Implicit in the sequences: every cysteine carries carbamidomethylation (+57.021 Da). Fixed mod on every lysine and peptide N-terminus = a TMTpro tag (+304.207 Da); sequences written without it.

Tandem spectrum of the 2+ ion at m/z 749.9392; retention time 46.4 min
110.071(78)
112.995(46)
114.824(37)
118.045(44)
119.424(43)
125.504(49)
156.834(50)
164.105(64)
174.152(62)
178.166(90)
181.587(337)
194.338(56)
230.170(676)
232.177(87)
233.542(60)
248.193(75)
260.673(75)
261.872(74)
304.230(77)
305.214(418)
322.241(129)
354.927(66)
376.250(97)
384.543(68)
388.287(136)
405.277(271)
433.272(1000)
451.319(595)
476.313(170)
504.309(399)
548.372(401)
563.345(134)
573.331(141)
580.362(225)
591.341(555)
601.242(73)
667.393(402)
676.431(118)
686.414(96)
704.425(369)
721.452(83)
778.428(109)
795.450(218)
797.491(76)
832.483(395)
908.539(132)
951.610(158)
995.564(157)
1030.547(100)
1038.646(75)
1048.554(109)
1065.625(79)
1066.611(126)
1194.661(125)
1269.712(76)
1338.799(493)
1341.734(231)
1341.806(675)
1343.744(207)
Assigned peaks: 451.319 y1, 580.362 y2, 667.393 y3, 795.450 y4, 908.539 y5, 995.564 y6, 1066.611 y7, 433.272 b1, 504.309 b2, 591.341 b3, 704.425 b4, 832.483 b5, 1048.554 b7, 778.428 y4-NH3, 573.331 b3-H2O, 686.414 b4-H2O, 1030.547 b7-H2O, 405.277 a1, 476.313 a2, 563.345 a3, 676.431 a4, 305.214 cleaved tag
Candidate: QASLQSEK (prob. 0.99)
Modified residues: only the fixed ones
Monoisotopic mass: 1497.8648 Da
Share of listed intensity explained: 54%
Backbone bonds with an ion: 7 of 7
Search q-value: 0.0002

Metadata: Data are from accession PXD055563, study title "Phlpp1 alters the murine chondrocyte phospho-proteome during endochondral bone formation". The sample originates from Mus musculus. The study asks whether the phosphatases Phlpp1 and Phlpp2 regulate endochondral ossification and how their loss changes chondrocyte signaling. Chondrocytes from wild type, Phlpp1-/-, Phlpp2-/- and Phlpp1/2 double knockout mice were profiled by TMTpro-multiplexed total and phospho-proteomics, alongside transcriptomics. Digestion was done with trypsin. Instrument | Orbitrap Fusion Lumos.